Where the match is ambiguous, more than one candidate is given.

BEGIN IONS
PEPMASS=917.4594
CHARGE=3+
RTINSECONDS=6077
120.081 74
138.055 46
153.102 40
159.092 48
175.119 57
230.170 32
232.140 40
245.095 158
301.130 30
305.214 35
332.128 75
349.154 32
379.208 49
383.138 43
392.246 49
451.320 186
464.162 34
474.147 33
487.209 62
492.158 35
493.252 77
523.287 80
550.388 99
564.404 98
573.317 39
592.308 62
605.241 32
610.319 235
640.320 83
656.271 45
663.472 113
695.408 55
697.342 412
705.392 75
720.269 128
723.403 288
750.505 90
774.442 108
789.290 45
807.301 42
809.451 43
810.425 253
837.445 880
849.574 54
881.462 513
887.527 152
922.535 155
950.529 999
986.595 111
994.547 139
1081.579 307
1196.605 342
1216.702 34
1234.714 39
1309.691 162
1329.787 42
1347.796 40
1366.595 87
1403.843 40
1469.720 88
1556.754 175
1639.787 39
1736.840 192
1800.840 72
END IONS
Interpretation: [TMTpro]-SMSINLPM[Oxidation]SC[Carbamidomethyl]LDSIALGFNFGR (0.99)
Modifications: a TMTpro tag on the N-terminus, oxidation on M8 and carbamidomethylation on C10; Chemical formula: C113[13C]7H193N29[15N]2O36S3; Precursor mass error: +0.1 ppm; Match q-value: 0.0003; Species: Rattus norvegicus; Order not fixed by the main ion series: P7-M8
Identified fragments: 120.081 Imm-F, 175.119 y1, 232.140 y2, 245.095 int. PM[Oxidation], 305.214 intact tag, 332.128 int. PM[Oxidation]S, 379.208 y3, 392.246 b1, 492.158 int. PM[Oxidation]SC[Carbamidomethyl], 493.252 y4, 523.287 b2, 592.308 b3-18, 605.241 int. PM[Oxidation]SC[Carbamidomethyl]L, 610.319 b3, 640.320 y5, 695.408 a4, 697.342 y6, 705.392 b4-18, 720.269 int. PM[Oxidation]SC[Carbamidomethyl]LD, 723.403 b4, 809.451 a5, 810.425 y7, 837.445 b5, 881.462 y8, 922.535 a6, 950.529 b6, 994.547 y9, 1081.579 y10, 1196.605 y11, 1309.691 y12, 1469.720 y13, 1556.754 y14, 1639.787 y15-64, 1736.840 y16-64, 1800.840 y16

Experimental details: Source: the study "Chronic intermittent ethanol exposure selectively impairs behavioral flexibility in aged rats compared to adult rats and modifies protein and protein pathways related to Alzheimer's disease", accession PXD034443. Taxonomy: Rattus norvegicus. Experimental condition: material: hippocampus; time: young adult (8 weeks old at start); tmt mix: ethanol gavage and water gavage rats; fraction: 19. Protease for the digest: trypsin. Note that the instrument was Q Exactive HF.